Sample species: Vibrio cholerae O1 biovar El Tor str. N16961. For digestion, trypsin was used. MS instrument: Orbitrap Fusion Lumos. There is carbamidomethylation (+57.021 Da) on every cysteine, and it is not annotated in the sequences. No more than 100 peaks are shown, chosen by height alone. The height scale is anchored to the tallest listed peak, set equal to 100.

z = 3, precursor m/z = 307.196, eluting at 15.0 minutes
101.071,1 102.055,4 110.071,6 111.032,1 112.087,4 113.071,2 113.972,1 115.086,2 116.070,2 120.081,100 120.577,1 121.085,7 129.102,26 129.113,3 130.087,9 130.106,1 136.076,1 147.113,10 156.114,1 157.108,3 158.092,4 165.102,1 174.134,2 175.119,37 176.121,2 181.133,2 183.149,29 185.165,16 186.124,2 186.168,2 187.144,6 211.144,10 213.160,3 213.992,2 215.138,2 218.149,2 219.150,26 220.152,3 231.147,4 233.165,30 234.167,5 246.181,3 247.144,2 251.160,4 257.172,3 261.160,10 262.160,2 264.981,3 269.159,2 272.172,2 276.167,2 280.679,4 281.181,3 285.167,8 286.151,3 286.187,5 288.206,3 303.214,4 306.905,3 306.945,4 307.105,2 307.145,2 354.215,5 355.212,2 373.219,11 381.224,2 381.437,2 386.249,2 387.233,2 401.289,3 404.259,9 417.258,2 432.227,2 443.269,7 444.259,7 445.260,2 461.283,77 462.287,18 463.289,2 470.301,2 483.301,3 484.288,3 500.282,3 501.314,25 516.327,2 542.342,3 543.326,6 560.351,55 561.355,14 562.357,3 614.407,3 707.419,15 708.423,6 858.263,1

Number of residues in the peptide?
The peptide has 8 residues.

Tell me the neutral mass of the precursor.
918.566 Da, which is the difference m/z − 1.00728 multiplied by 3.

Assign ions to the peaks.
imm(R-NH3) (112.087), imm(F) (120.081), imm(F) isotope (121.085), imm(R) (129.113), y1-H2O (157.108), y1-NH3 (158.092), y1 (175.119), y1 isotope (176.121), a2 (185.165), a2 isotope (186.168), b2 (213.160), FV-CO internal (219.150), FV-CO internal isotope (220.152), y4 2+ (231.147), LF-CO internal (233.165), LF-CO internal isotope (234.167), FV internal (247.144), LF internal (261.160), LF internal isotope (262.160), y5 2+ (280.679), y5 2+ isotope (281.181), y2-NH3 (286.187), y2 (303.214), y6 2+ (354.215), y3-H2O (386.249), y3-NH3 (387.233), y3 (404.259), y4-H2O (443.269), y4-NH3 (444.259), y4-NH3 isotope (445.260), y4 (461.283), y4 isotope (462.287), y4 2nd isotope (463.289), y5-H2O (542.342), y5-NH3 (543.326), y5 (560.351), y5 isotope (561.355), y5 2nd isotope (562.357), y6 (707.419), y6 isotope (708.423)

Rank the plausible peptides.
- VLFVGTKR, 99%

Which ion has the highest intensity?
m/z 120.081 corresponds to imm(F), i.e. the immonium ion of phenylalanine.

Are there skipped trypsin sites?
Uncut after K7; total 1.

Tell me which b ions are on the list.
b2.